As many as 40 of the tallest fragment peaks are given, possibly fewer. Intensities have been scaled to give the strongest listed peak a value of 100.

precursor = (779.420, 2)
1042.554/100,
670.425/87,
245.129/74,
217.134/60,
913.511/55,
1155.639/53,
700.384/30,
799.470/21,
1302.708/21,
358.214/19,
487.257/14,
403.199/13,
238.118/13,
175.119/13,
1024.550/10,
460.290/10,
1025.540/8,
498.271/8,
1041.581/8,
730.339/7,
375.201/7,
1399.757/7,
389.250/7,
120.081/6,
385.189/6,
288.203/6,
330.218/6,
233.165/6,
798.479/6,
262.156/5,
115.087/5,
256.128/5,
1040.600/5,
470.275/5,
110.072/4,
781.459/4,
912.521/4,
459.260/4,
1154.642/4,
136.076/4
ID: GTPFIQ[+0.9840]NQ[+0.9840]PIATLR - fair, 75%; GTPFIQ[+0.9840]N[+0.9840]QPIATLR - speculative, 20%
The fragments leave the site open.
From protein: Uncharacterized protein C17orf78 homolog (Gm11437, Q5QR91)
Residues: 59-72
Species: Mus musculus
Precursor neutral mass: 1556.825 Da
Annotation for the leading candidate:
1042.554/100 [y9],
670.425/87 [y6],
245.129/74 [PF internal],
217.134/60 [PF-CO internal],
913.511/55 [y8],
1155.639/53 [y10],
700.384/30 [y12^2],
799.470/21 [y7],
1302.708/21 [y11],
358.214/19 [PFI internal],
487.257/14 [PFIQ[+0.9840] internal],
403.199/13 [b4],
238.118/13 [b3-H2O],
175.119/13 [y1],
1024.550/10 [y9-H2O],
460.290/10 [y4],
1025.540/8 [n/a],
498.271/8 [b5-H2O],
1041.581/8 [n/a],
730.339/7 [PFIQ[+0.9840]NQ[+0.9840] internal],
375.201/7 [a4],
1399.757/7 [y12],
389.250/7 [y3],
120.081/6 [imm. F],
385.189/6 [b4-H2O],
288.203/6 [y2],
330.218/6 [n/a],
233.165/6 [n/a],
798.479/6 [n/a],
262.156/5 [n/a],
115.087/5 [n/a],
256.128/5 [b3],
1040.600/5 [n/a],
470.275/5 [n/a],
110.072/4 [n/a],
781.459/4 [y7-H2O],
912.521/4 [n/a],
459.260/4 [TPFI internal],
1154.642/4 [n/a],
136.076/4 [n/a]

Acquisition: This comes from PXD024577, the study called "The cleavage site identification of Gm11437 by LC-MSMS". Organism of origin: Mus musculus. Conditions of this sample: strain: Sf9 cells; material: purified protein from culture medium (gel band); genotype: expression of mouse Gm11437-FLAG-His; extract: in-gel digestion. Peptides were produced with trypsin as the protease. The experiment used Q Exactive as its mass spectrometer.